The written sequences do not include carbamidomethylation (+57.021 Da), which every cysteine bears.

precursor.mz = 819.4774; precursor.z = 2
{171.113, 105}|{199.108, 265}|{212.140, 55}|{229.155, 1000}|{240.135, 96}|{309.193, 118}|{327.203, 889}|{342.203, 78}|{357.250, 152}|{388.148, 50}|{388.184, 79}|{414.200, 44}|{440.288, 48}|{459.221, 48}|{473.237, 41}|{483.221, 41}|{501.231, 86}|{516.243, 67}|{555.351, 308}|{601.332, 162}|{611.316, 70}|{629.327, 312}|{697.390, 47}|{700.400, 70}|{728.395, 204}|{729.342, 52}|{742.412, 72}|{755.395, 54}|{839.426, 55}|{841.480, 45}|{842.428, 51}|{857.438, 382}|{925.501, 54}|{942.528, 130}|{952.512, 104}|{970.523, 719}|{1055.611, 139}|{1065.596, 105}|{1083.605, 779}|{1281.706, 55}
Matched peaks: y2 +PL at 229.155 | y3 +K at 357.250 | y5 +PT at 555.351 | b4 at 388.184 | b5 +A at 459.221 | b6 +G at 516.243 | b7 +I at 629.327 | b8 +V at 728.395 | b9 +E at 857.438 | b10 +L at 970.523 | b11 +I at 1083.605 | b13 +PT at 1281.706 | y4-H2O at 440.288 | b2-NH3 at 199.108 | b7-H2O at 611.316 | b9-H2O at 839.426 | b10-H2O at 952.512 | b11-H2O at 1065.596 | a7 at 601.332 | a8 at 700.400 | a10 at 942.528 | a11 at 1055.611 | internal-GI at 171.113 | internal-PTK-H2O at 309.193 | internal-PTK at 327.203 | internal-IVE at 342.203
Best candidate: KSGDAGIVELIPTKPL
Confidence in the match: 0.99
Formula: C74H128N18O23
Theoretical neutral mass: 1636.9400 Da
Error: +0.2 ppm
Intensity explained: 89%
Backbone bonds with an ion: 10 of 15
From protein: Elongation factor 1-alpha (eef-1A.1, P53013)
Location: 395-410
Protein's organism: Caenorhabditis elegans
Neutral mass: 1636.940 Da

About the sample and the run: The specimen is from Caenorhabditis elegans. Experimental condition: strain: syp-4::ha(ie29); gfp::cosa-1(meIs8); genotype: HA-tagged SYP-4, GFP-tagged COSA-1; material: meiotic nuclei from germline; time: young adult (48 hours after L1); medium: peptone-enriched nematode growth medium with E. coli OP50; treatment: bait: anti-HA antibody (SYP-4::HA); extract: anti-HA immunoprecipitation, in-gel digestion. Proteolytic enzyme: chymotrypsin.